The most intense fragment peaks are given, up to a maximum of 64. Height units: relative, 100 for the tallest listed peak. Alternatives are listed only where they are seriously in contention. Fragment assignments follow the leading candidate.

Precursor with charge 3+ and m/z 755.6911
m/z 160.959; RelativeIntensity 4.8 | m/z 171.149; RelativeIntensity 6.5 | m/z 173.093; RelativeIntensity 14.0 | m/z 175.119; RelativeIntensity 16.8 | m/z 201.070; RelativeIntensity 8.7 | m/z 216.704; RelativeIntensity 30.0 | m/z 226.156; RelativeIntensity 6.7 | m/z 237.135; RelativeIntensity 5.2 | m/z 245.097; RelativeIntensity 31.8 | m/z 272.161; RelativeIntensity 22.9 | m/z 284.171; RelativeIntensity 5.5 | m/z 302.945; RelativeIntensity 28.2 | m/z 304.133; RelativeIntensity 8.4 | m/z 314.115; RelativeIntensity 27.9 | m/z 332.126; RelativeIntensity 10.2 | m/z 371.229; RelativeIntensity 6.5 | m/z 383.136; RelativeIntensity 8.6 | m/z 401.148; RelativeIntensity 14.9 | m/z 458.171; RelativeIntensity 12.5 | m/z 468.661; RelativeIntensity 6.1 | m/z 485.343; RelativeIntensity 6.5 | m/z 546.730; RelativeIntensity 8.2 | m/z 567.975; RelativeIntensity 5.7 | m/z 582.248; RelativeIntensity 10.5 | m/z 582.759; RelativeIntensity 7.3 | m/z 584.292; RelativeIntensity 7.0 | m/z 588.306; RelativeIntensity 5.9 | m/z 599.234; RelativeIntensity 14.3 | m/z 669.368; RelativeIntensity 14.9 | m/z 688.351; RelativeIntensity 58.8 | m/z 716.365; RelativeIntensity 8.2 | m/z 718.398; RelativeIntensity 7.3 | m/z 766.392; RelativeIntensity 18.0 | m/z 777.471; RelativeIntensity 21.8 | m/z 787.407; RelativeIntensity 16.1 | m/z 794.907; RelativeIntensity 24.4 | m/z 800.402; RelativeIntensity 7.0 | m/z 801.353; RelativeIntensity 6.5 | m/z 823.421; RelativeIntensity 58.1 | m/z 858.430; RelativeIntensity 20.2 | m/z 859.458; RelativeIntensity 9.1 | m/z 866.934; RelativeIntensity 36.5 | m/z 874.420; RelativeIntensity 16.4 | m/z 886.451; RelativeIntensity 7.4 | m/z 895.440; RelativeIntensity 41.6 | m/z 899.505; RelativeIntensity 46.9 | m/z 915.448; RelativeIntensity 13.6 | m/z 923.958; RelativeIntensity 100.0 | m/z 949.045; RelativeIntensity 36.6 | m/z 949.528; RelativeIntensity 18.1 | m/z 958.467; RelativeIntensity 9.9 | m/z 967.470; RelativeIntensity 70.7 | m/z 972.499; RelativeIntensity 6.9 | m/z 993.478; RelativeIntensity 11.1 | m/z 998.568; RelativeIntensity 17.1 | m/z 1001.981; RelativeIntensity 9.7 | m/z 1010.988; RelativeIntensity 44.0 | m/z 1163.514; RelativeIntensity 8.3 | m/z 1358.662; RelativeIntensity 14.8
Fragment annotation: y1 +R 175.119 | y6 777.471 | y11^2+ 688.351 | y13^2+ +GV 766.392 | y14^2+ +G 794.907 | y15^2+ +G 823.421 | y16^2+ +S 866.934 | y17^2+ +G 895.440 | y18^2+ +G 923.958 | y19^2+ +S 967.470 | y20^2+ +S 1010.988 | b2 +[Acetyl]-AM 245.097 | b3 +S 332.126 | y11-NH3 1358.662 | y18-NH3^2+ 915.448 | y19-H2O^2+ 958.467 | y20-H2O^2+ 1001.981 | b3-H2O 314.115 | b4-H2O 401.148 | b5-H2O 458.171 | a3 304.133 | int. PEQED 599.234
Putative peptide: [Acetyl]-AMSSGGSGGGVPEQEDSVLFRR
Match confidence: 0.99
Intensity explained: 59%
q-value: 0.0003
From protein: Survival motor neuron protein (SMN1, Q16637)
Protein positions: 2-23
Organism: Homo sapiens
Residues the ladder does not order: A1-M2, G10-V11, P12-D16, S17-R21

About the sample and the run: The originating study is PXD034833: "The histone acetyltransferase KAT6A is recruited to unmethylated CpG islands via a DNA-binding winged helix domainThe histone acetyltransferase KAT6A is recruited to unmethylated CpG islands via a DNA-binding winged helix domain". The sample was taken from Homo sapiens. Protein cleavage by trypsin. Spectra from Q Exactive HF, fragmentation method HCD.